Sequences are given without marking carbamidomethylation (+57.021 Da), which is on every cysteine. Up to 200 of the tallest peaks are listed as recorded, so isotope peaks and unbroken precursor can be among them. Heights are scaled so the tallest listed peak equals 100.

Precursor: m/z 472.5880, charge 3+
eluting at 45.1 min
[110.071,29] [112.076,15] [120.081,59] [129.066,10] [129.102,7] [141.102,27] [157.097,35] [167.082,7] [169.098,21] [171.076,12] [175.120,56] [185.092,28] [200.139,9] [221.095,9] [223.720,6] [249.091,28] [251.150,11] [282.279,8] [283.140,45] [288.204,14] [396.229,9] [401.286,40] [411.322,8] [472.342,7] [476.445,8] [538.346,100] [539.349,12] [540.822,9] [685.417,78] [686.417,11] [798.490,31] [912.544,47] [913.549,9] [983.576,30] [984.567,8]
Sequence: M[+15.9949]TSPANLFHILR
Posterior probability: 0.99
Mass error: +2.2 ppm
Intensity explained: 82%
Protein: Transketolase-like pyrimidine-binding domain-containing protein (SMACR_04160, A0A8S8ZP83)
Measured neutral mass: 1414.742 Da
Specificity: one end was not made by the enzyme
Residues whose order the peaks leave open: M1-T2
Peak annotations:
110.071  immonium H
120.081  immonium F
141.102  int. PA-CO
169.098  int. PA
175.120  y1
185.092  b2-CH4SO
221.095  a2
249.091  b2
251.150  int. HI
283.140  int. PAN
288.204  y2
401.286  y3
538.346  y4
539.349  y4 isotope
540.822  y9++
685.417  y5
686.417  y5 isotope
798.490  y6
912.544  y7
913.549  y7 isotope
983.576  y8

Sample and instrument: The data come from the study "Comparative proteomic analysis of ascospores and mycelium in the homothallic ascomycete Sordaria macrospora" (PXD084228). organism=Sordaria macrospora. The sample: genotype: wild type; medium: SWG medium. Cleaved with trypsin. Run on Q Exactive HF, fragmented with HCD.